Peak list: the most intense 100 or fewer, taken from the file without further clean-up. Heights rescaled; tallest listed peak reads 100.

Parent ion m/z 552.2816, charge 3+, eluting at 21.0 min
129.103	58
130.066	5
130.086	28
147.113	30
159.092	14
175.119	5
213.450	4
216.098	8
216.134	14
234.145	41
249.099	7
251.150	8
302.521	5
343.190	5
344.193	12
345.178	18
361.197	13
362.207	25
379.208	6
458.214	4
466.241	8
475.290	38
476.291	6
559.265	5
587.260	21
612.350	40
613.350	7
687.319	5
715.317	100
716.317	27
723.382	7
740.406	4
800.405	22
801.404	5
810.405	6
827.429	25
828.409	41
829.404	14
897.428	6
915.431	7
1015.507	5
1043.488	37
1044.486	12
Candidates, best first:
1) WRDEAGLSQHLQSK: 0.95
Mods: none; Formula: C71H111N23O23; Calculated mass: 1653.8223 Da; Intensity explained: 93%; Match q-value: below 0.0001
What each peak is:
147.11: y1
234.15: y2
362.21: y3
475.29: y4
612.35: y5
740.41: y6
827.43: y7
343.19: b2
458.21: b3
587.26: b4
715.32: b6
828.41: b7
915.43: b8
1043.49: b9
129.10: y1-H2O
130.09: y1-NH3
216.13: y2-H2O
344.19: y3-H2O
345.18: y3-NH3
723.38: y6-NH3
810.41: b7-H2O
897.43: b8-H2O
559.27: a4
687.32: a6
800.41: a7
216.10: int SQ
251.15: int HL
379.21: int QHL
466.24: int LSQH
159.09: imm. W
476.29: y4 iso1
613.35: y5 iso1
716.32: b6 iso1
801.40: a7 iso1
1044.49: b9 iso1

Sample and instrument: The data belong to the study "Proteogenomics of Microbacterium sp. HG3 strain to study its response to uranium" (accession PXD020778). This sample is of Microbacterium sp. origin. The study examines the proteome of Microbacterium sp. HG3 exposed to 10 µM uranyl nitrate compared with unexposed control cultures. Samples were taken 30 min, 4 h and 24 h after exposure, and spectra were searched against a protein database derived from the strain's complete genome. Digestion: trypsin. Acquisition was done on Q Exactive HF.